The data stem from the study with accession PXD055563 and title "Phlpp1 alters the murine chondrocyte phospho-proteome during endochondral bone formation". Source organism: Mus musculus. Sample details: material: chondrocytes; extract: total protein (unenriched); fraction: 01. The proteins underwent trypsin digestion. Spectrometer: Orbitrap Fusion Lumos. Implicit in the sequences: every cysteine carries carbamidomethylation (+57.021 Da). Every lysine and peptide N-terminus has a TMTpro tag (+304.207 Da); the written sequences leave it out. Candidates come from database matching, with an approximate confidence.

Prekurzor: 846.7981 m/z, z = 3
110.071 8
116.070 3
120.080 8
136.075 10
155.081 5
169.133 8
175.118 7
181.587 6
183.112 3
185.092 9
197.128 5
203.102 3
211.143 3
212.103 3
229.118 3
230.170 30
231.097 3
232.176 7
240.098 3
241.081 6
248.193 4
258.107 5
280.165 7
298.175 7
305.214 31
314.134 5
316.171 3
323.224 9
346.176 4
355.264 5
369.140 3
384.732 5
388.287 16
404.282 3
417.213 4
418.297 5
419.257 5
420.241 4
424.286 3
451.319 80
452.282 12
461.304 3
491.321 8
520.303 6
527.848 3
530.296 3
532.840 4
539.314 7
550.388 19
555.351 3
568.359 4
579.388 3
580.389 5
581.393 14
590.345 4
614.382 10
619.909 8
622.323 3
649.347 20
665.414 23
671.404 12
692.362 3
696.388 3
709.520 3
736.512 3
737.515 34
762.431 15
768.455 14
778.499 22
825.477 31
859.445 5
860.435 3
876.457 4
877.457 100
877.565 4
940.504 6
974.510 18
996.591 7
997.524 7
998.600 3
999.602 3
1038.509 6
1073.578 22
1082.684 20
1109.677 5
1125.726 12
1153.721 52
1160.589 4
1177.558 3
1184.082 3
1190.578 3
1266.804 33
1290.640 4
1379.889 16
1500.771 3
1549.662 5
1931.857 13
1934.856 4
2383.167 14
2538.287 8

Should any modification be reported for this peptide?
No, nothing to report.

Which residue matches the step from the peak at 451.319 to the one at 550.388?
The peaks are 99.069 apart, matching valine (V) with residue mass 99.068.

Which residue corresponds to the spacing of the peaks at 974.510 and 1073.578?
A difference of 99.068 is observed; it matches valine (V), residue mass 99.068.

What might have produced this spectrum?
NTELDPVTTEEQVLDVK (confidence 99%)

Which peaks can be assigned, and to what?
m/z 451.319: y1+
m/z 550.388: y2+
m/z 665.414: y3+
m/z 778.499: y4+
m/z 877.565: y5+
m/z 419.257: b1+
m/z 520.303: b2+
m/z 649.347: b3+
m/z 762.431: b4+
m/z 877.457: b5+
m/z 974.510: b6+
m/z 1073.578: b7+
m/z 859.445: b5-H2O+
m/z 860.435: b5-NH3+
m/z 280.165: internal-PVT-H2O
m/z 298.175: internal-PVT
m/z 305.214: whole tag

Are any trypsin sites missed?
No missed cleavages.

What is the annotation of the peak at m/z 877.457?
m/z 877.457 is labelled b5+, which refers to the first 5 residues (NTELD), charge 1+.